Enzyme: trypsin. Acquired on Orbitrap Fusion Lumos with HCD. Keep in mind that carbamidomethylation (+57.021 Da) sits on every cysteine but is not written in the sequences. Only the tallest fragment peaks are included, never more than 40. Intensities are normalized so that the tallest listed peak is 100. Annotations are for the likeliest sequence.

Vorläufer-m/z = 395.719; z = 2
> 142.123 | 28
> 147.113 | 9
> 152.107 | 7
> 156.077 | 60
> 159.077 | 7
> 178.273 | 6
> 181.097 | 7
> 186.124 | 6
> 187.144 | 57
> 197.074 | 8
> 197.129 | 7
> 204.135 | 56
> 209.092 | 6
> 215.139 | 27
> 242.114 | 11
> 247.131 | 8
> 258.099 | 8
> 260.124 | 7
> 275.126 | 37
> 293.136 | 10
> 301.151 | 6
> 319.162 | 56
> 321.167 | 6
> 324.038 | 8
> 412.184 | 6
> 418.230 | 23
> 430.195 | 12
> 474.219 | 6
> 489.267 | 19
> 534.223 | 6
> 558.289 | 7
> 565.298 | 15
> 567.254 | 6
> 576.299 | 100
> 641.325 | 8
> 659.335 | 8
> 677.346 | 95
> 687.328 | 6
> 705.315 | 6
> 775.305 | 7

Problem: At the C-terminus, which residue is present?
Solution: Lysine, written K.

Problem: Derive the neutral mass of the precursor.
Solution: (m/z − 1.00728) × 2 = 789.423 Da.

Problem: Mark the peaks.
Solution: y1 +K 147.113, y2 +G 204.135, y3 +D 319.162, y4 +V 418.230, y5 +A 489.267, y6 +S 576.299, y7 +T 677.346, b2 +IT 215.139, y2-H2O 186.124, y3-H2O 301.151, y6-H2O 558.289, y7-H2O 659.335, b2-H2O 197.129, a2 187.144, internal SA 159.077, internal TSA-H2O 242.114, internal TSA 260.124

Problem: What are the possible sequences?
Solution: ITSAVDGK, probability 99%